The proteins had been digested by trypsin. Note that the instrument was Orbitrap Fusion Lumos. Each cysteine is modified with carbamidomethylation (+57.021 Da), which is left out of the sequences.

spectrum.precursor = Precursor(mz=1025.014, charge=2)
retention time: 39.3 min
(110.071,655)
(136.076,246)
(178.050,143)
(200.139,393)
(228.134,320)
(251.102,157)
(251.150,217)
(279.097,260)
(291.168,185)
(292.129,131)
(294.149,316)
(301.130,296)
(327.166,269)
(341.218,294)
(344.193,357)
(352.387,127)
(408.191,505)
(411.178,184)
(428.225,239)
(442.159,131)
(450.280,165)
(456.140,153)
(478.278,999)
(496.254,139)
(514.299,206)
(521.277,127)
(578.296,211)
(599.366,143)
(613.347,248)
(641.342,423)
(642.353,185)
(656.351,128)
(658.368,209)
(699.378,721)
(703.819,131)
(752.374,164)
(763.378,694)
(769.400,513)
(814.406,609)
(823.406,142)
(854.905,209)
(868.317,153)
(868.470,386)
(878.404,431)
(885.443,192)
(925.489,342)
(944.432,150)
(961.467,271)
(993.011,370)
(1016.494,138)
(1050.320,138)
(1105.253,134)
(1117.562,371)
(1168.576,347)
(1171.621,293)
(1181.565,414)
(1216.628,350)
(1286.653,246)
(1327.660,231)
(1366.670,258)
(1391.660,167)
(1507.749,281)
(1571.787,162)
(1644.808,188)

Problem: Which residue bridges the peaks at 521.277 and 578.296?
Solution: With a residue mass of 57.021, glycine (G) matches the gap of 57.019.

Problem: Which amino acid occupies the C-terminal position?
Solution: Lysine (K).

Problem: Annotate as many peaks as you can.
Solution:
294.15,y2
408.19,y3
521.28,y4
578.30,y5
763.38,y7
878.40,y8
1181.57,y11
854.91,y15^2
228.13,b2
341.22,b3
478.28,b4
641.34,b5
769.40,b6
868.47,b7
925.49,b8
1171.62,b10
1286.65,b11
344.19,y3-64
514.30,y5-64
642.35,y6-64
699.38,y7-64
814.41,y8-64
1117.56,y11-64
1216.63,y12-64
1391.66,y13-17
1507.75,y14-64
1644.81,y15-64
752.37,b6-17
200.14,a2
450.28,a4
613.35,a5
993.01,p-64^2
1016.49,p-17^2
251.15,LH internal
292.13,YQ internal
301.13,HY internal
110.07,H immonium
136.08,Y immonium

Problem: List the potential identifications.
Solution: NLLHYQVGVFN(+0.98)GQGINM(+15.99)K, probability 99%

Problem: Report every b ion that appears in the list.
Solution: b2, b3, b4, b5, b6, b7, b8, b10 and b11.